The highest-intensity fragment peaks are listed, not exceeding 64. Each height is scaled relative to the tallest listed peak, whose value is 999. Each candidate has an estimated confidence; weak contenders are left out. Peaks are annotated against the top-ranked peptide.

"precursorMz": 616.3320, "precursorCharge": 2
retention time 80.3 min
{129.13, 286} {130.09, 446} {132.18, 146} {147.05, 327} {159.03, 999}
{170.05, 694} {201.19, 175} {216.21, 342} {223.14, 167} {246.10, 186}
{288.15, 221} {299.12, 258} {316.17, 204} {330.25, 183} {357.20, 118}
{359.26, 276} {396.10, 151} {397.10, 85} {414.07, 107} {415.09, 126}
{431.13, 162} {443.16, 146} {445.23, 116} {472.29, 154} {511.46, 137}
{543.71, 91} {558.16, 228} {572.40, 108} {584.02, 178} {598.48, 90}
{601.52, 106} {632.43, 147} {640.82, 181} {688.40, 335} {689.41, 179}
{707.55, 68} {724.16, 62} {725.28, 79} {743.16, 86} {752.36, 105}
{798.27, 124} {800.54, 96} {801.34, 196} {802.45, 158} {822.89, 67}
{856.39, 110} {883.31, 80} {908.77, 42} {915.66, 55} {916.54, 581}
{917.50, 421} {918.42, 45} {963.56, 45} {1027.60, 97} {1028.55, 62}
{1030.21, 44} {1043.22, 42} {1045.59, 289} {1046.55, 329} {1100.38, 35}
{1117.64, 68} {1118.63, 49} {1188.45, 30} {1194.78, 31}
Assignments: 147.05 (y1+ +K), 246.10 (y2+ +V), 359.26 (y3+ +L), 472.29 (y4+ +L), 601.52 (y5+ +E), 688.40 (y6+ +S), 801.34 (y7+ +I), 916.54 (y8+ +D), 1045.59 (y9+ +E), 316.17 (b2+ +WE), 431.13 (b3+ +D), 129.13 (y1-H2O+), 130.09 (y1-NH3+), 299.12 (b2-NH3+), 288.15 (a2+), 689.41 (y6+ isotope), 917.50 (y8+ isotope)
First choice: WEDISELLVK
Reliability: 0.99
Formula: C57H90N12O18
Monoisotopic mass: 1230.6496 Da
Error: -0.1 ppm
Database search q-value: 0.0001

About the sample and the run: In terms of species, the sample is from Xenopus laevis. Recorded for this sample: material: egg extract; extract: biotinylated H3.3 N-terminal tail peptide pull-down, streptavidin beads. The enzyme used for digestion was trypsin. Acquisition: HCD on Orbitrap Fusion. Fragment m/z values are accurate only to about 0.5.